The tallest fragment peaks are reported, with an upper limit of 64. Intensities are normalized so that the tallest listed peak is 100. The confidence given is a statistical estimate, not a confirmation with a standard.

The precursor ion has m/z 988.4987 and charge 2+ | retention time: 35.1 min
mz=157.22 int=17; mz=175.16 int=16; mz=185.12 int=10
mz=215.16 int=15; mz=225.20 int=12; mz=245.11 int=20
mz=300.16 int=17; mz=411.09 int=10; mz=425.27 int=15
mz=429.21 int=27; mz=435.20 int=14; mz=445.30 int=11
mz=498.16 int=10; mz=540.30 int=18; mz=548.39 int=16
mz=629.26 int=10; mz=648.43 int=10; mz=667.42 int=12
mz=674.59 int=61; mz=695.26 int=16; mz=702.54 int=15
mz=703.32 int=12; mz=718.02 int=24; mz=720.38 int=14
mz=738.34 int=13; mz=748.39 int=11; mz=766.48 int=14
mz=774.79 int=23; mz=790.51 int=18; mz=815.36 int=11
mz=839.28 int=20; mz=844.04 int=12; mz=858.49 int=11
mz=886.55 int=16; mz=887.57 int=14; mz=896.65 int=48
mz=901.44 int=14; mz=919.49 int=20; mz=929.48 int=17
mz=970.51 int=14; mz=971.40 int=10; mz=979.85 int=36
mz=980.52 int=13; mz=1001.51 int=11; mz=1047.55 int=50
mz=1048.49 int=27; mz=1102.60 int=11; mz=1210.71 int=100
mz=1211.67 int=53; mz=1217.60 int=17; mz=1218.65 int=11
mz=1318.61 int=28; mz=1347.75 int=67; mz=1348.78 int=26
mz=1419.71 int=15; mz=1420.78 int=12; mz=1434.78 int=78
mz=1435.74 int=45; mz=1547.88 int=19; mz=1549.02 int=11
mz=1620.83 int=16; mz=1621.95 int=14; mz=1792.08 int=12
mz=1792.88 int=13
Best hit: EILSNTTDTDALTQLANR (probable)
Mods: none
Formula: C81H138N24O33
Calculated monoisotopic mass: 1974.9858 Da
Bonds covered: 10 of 17
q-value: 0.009
Observed mass: 1974.983 Da
Assignments:
979.85,precursor-H2O++
1318.61,y12
540.30,b5-NH3
1217.60,y11
157.22,y1-H2O
1620.83,y15
886.55,y8
175.16,y1
215.16,a2
1419.71,y13
702.54,y6
425.27,b4-H2O
1621.95,y15 13C
225.20,b2-H2O
1420.78,y13 13C
815.36,y7
1001.51,y9
1102.60,y10
1218.65,y11 13C

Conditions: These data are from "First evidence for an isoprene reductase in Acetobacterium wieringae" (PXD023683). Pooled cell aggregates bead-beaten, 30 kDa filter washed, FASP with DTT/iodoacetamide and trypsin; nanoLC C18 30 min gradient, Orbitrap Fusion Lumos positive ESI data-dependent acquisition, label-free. Sample details: organism: enrichment culture (Acetobacterium wieringae and Comamonas sp.); material: cells; medium: H2/bicarbonate minimal medium; treatment: no isoprene; time: 10 days. Enzymatic digestion was performed using trypsin. Measured on Orbitrap Fusion Lumos (HCD). The fragment scans are low resolution (about ±0.5 m/z).